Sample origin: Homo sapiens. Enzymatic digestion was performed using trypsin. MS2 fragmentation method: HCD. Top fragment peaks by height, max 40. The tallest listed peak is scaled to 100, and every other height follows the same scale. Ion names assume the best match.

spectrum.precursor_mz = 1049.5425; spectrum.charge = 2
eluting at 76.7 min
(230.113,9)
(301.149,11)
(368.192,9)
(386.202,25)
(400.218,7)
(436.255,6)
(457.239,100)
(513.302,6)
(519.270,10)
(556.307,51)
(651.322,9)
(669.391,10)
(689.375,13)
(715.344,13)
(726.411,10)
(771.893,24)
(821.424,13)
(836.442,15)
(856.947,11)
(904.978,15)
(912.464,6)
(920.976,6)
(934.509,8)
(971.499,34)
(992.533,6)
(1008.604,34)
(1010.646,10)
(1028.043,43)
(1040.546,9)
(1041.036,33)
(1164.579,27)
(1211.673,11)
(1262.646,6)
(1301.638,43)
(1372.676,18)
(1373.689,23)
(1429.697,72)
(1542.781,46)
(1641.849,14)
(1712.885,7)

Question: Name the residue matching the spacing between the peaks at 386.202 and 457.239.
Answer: Observed difference: 71.037. Matching residue: alanine (A). Residue mass: 71.037.

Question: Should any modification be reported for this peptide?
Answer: Yes, it has carbamylation on the N-terminus and carbamidomethylation on C17.

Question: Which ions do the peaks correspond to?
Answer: b4 457.239 | y14 1429.697 | b5 556.307 | y15 1542.781 | y12 1301.638 | y19^2 971.499 | p-NH3^2 1041.036 | y11 1164.579 | b3 386.202 | y15^2 771.893 | y13 M+1 1373.689 | y13 1372.676 | y7 836.442 | y16 1641.849 | y6 689.375 | y16^2 821.424 | y17^2 856.947 | internal TQA 301.149 | b7 726.411 | y4 519.270 | b6 669.391 | p-H2O^2 1040.546 | internal TQ 230.113 | y12^2 651.322 | b3-H2O 368.192 | b9 934.509 | y17 1712.885 | internal TQAV 400.218 | y18-NH3^2 912.464 | b13 1262.646 | y18^2 920.976 | y9 992.533

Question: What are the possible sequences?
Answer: [Carbamyl]-ITQAVLGAHDGGVFGLC[Carbamidomethyl]ALR
Chance of being right: 0.99

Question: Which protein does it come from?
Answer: Echinoderm microtubule-associated protein-like 2 (EML2, O95834), residues 285 to 304.